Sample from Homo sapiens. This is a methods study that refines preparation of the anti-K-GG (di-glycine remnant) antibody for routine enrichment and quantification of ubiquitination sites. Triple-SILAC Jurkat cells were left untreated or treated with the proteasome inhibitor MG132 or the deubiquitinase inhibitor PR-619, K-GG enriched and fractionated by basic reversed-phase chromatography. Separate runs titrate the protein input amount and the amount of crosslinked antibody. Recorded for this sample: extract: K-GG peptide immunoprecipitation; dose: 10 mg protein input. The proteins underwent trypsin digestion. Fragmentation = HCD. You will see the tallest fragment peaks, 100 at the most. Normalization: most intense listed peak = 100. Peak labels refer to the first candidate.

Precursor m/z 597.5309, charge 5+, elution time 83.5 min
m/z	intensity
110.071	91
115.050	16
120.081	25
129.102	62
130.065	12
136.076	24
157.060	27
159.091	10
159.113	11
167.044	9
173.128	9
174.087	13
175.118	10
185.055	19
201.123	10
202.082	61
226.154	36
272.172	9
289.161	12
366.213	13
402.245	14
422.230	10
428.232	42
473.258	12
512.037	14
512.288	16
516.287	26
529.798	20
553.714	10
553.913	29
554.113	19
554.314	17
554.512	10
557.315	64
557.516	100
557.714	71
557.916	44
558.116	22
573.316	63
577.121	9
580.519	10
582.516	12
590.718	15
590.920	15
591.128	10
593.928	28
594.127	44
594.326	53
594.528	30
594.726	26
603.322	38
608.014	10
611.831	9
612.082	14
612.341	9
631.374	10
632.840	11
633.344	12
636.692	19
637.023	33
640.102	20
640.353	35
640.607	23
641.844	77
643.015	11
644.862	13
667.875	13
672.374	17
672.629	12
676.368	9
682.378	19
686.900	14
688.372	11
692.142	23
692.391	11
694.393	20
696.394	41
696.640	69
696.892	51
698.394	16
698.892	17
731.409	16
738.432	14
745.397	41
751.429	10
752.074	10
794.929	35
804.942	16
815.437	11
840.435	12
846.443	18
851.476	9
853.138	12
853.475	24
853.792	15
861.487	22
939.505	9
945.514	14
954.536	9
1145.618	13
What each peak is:
- 175.118: y1
- 289.161: y2
- 402.245: y3
- 516.287: y4
- 603.322: y5
- 731.409: y6
- 366.213: y6++
- 846.443: y7
- 945.514: y8
- 473.258: y8++
- 529.798: y9++
- 1145.618: y10
- 573.316: y10++
- 641.844: y11++
- 428.232: y11+++
- 698.394: y12++
- 804.942: y14++
- 861.487: y15++
- 954.536: y17++
- 636.692: y17+++
- 682.378: y18+++
- 815.437: y21+++
- 853.138: y22+++
- 557.315: y24^5
- 202.082: b2
- 840.435: b7
- 939.505: b8
- 688.372: b12++
- 745.397: b13++
- 794.929: b14++
- 851.476: b15++
- 632.840: y11-H2O++
- 185.055: b2-NH3
- 174.087: a2
- 593.928: precursor-H2O^5
- 594.127: precursor-NH3^5
- 738.432: int PKIWNV
- 110.071: H immonium
- 159.091: W immonium
- 557.516: y24^5 iso1
- 557.714: y24^5 iso2
- 557.916: y24^5 iso3
- 594.326: precursor-NH3^5 iso1
- 594.528: precursor-NH3^5 iso2
- 594.726: precursor-NH3^5 iso3
- 633.344: y11-H2O++ iso1
- 637.023: y17+++ iso1
- 698.892: y12++ iso1
- 853.475: y22+++ iso1
Ranked matches:
1. SNPKIWNVHSVLNVLHSLVDKSNINR, probability 0.99
Modifications: none; Chemical formula: C132H215N41O38; Precursor mass error: +1.0 ppm; Share of listed intensity explained: 60%; Backbone bonds with an ion: 21 of 25; Protein: Eukaryotic translation initiation factor 3 subunit L (EIF3L, Q9Y262); Location: 217-242; Measured neutral mass: 2982.618 Da